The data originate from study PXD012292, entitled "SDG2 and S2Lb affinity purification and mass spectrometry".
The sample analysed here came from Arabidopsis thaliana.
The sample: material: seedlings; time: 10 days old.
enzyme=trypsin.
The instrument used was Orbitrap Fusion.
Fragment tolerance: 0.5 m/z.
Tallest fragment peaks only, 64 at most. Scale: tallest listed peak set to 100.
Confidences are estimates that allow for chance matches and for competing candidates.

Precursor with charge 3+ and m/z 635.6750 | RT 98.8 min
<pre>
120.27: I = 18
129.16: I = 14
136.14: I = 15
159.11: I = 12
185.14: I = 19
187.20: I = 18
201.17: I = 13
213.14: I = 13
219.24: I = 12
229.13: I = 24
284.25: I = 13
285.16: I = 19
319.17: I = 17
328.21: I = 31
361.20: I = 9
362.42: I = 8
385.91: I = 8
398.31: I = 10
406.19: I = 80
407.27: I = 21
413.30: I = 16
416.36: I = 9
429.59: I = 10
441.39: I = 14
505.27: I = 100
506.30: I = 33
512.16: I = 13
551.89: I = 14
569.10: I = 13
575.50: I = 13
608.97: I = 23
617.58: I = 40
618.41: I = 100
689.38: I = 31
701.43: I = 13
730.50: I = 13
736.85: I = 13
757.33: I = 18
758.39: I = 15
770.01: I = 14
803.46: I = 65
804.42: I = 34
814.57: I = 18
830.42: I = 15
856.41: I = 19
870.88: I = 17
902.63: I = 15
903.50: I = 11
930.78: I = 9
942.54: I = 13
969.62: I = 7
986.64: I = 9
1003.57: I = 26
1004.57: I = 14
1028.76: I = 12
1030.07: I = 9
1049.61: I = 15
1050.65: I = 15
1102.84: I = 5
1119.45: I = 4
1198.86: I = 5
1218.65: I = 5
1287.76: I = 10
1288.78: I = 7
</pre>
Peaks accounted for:
ion	m/z
y3 +SGR	319.17
y4 +S	406.19
y5 +V	505.27
y6 +L	618.41
y7 +A	689.38
y8 +N	803.46
y9 +V	902.63
y10 +F	1049.61
b2 +LD	229.13
b3 +V	328.21
b4 +L	441.39
b7 +SND	757.33
b8 +V	856.41
b9 +F	1003.57
b10^2+ +V	551.89
b11^2+ +N	608.97
b12 +A	1287.76
a2	201.17
a4	413.30
y4 isotope	407.27
y5 isotope	506.30
y8 isotope	804.42
y9 isotope	903.50
b9 isotope	1004.57
b12 isotope	1288.78
Call: LDVLSNDVFVNALVSSGR [0.99]
Monoisotopic mass: 1904.0003 Da; Mass error: +1.5 ppm; Cleavages seen: 12 of 17; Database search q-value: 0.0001; Neutral mass: 1904.003 Da; Order not shown by the fragments: L1-D2, S5-D7, S16-R18